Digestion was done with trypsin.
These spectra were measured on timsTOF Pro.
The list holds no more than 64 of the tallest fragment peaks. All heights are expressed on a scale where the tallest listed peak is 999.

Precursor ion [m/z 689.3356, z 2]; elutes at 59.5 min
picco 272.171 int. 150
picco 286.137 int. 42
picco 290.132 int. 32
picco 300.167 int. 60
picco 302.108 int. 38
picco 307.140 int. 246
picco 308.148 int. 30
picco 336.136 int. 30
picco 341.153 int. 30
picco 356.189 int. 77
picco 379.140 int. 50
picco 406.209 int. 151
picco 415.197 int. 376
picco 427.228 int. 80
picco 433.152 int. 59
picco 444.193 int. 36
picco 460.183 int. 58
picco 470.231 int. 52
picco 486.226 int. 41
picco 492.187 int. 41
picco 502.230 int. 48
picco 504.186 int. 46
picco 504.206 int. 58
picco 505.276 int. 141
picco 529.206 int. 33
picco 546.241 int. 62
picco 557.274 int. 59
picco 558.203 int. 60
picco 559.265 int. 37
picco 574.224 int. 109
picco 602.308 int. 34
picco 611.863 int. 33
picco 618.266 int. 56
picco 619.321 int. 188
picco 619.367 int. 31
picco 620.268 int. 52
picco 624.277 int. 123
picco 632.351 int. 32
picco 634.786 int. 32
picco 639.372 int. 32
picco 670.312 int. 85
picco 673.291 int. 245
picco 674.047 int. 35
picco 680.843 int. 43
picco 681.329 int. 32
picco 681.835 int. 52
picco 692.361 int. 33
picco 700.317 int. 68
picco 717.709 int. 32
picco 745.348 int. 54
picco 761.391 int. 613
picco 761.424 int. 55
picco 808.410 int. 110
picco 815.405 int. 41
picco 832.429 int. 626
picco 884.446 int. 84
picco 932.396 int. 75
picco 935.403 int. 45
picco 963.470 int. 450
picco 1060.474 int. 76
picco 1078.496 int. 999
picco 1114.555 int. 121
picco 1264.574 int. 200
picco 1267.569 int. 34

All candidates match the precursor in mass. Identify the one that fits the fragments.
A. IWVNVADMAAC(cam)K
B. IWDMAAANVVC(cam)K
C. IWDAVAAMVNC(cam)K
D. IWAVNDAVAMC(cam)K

B
Matches (b and y ions) = 4 for A, 12 for B, 7 for C and 4 for D.

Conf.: 99%
Fragment ions: {"a2": 272.17, "b2": 300.17, "y2": 307.14, "internal AANV": 356.19, "y3": 406.21, "b3": 415.20, "internal WDM": 433.15, "internal WDMA": 504.19, "y4": 505.28, "b4": 546.24, "y5": 619.32, "y11-17^2": 624.28, "y7": 761.39, "y8-17": 815.41, "y8": 832.43, "y9": 963.47, "y10-18": 1060.47, "y10": 1078.50, "y11": 1264.57}